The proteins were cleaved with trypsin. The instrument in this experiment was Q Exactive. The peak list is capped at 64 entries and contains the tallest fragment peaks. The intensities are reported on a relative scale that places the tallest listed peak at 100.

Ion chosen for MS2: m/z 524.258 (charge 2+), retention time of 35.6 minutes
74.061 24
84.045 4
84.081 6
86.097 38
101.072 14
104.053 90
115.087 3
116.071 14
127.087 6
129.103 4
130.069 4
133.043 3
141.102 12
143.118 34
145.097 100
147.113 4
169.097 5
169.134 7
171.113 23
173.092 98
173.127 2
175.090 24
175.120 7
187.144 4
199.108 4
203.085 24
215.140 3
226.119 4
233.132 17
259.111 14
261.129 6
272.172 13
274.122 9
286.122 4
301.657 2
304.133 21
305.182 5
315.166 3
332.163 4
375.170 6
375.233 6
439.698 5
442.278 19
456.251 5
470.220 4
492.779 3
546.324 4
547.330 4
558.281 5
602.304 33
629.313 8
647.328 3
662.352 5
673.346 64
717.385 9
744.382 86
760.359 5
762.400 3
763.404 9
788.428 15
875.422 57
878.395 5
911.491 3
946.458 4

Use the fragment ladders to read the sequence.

The precursor m/z of 524.258 at charge 2+ translates to a neutral mass of 1046.501 Da.

y series, C-terminal end first, starting from the mass of water plus a proton (19.018):
y1 116.071: +97.053 = P
y2 272.172: +156.101 = R
y4 442.278: +170.106 = a gap that could be A + V, or G + L/I
y5 602.304: +160.026 = C(+57.02)
y6 673.346: +71.042 = A
y7 744.382: +71.036 = A
y8 875.422: +131.040 = M
y9 946.458: +71.036 = A
Intact peptide (MH+) less the final y ion: 101.05 = T

Reading the b ions from the N-terminus, with a proton (1.007) as the start:
b2 173.092: +172.085 = a gap that could be A + T
b3 304.133: +131.041 = M
b4 375.170: +71.037 = A

Partial sequence: TAMAAC(cam){170.106}RP.

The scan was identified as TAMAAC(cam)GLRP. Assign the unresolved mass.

- GL: calculated 170.106, observed 170.106
The peptide's calculated mass is 1046.500 Da.

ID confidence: near certain
Peak assignments:
116.071: y1
272.172: y2
442.278: y4
602.304: y5
301.657: y5²⁺
673.346: y6
744.382: y7
875.422: y8
946.458: y9
173.092: b2
304.133: b3
375.170: b4
286.122: b3-H2O
74.061: a1
145.097: a2
143.118: int GL-CO
171.113: int GL
175.090: int AM-CO
203.085: int AM
274.122: int AMA
86.097: imm. L/I
104.053: imm. M
133.043: imm. C(cam)